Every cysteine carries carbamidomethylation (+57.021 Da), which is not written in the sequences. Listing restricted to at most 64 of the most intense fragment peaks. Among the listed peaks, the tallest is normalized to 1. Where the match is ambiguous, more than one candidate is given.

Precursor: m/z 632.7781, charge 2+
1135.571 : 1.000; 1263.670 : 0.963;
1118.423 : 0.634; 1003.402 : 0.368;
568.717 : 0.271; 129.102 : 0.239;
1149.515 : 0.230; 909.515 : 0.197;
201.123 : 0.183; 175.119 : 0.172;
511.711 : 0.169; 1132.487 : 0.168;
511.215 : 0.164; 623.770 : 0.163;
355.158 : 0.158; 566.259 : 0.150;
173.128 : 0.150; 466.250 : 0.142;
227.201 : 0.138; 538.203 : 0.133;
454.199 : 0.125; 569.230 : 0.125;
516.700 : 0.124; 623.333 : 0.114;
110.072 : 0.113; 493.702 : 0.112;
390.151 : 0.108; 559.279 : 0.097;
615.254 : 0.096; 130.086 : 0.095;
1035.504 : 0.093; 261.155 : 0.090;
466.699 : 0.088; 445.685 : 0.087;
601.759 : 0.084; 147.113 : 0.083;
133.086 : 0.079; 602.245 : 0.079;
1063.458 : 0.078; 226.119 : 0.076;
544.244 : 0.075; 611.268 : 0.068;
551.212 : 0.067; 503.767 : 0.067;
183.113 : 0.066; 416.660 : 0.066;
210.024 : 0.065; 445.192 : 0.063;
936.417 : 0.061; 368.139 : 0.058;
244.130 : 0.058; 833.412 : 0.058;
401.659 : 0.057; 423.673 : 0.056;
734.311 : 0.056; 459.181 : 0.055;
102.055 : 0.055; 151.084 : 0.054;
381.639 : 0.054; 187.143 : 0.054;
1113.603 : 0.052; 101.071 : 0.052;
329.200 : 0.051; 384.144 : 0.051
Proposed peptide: DLEAHIDTANK plus a calcium ion in place of two protons (+37.947 Da), site not determined (confidence 90%)
Protein match: Myosin-9 (Myh9, Q62812) | Protein positions: 1622-1632
Fragment annotation:
129.102,y1-H2O
1149.515,y10
201.123,a2
1132.487,y10-NH3
623.770,precursor-H2O^2
566.259,b5
454.199,y8^2
110.072,immonium H
493.702,b9-H2O^2
130.086,y1-NH3
261.155,y2
445.685,y8-NH3^2
147.113,y1
551.212,b10-NH3^2
416.660,b7^2
445.192,y8-H2O^2
244.130,y2-NH3
102.055,immonium E

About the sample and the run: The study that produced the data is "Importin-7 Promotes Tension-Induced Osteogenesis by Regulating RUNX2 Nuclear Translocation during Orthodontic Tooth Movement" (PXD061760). Species: Rattus norvegicus. Experimental condition: material: bone marrow mesenchymal stem cells (lysate); pull-down: anti-IPO7 antibody; extract: immunoprecipitate. Peptides were produced with trypsin as the protease. Mass spectrometer used: Q Exactive. Charge deconvolution was applied to those fragments whose charge was readable.